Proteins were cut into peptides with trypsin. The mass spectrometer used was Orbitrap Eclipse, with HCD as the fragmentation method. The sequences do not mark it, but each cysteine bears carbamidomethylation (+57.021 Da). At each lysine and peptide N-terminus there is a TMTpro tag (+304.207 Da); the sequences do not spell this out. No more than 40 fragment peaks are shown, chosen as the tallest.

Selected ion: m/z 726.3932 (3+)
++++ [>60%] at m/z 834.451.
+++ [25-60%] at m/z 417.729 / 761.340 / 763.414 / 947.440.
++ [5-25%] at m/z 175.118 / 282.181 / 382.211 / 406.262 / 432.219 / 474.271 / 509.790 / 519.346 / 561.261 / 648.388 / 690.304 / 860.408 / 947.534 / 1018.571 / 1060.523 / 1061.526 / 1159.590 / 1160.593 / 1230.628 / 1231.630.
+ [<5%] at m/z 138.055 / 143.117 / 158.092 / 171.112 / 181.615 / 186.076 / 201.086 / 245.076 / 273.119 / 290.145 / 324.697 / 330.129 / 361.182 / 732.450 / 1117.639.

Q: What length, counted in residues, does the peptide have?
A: Its length is 18 residues.

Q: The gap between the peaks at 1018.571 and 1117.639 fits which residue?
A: The step is 99.068; valine (V) has residue mass 99.068 and matches it.

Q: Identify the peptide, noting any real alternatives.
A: TIEDAIAVLSVAEEAADR
Confidence: confident

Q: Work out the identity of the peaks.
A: 175.118 = y1 +R, 290.145 = y2 +D, 361.182 = y3 +A, 432.219 = y4 +A, 561.261 = y5 +E, 690.304 = y6 +E, 761.340 = y7 +A, 860.408 = y8 +V, 947.440 = y9 +S, 1060.523 = y10 +L, 1159.590 = y11 +V, 1230.628 = y12 +A, 406.262 = b1 +T, 519.346 = b2 +I, 648.388 = b3 +E, 763.414 = b4 +D, 834.451 = b5 +A, 947.534 = b6 +I, 1018.571 = b7 +A, 1117.639 = b8 +V, 158.092 = y1-NH3, 273.119 = y2-NH3, 143.117 = int. AV-CO, 171.112 = int. AV, 201.086 = int. AE, 245.076 = int. ED, 330.129 = int. AEE, 1061.526 = y10+i, 1231.630 = y12+i

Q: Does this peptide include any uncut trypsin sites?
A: Missed sites: 0.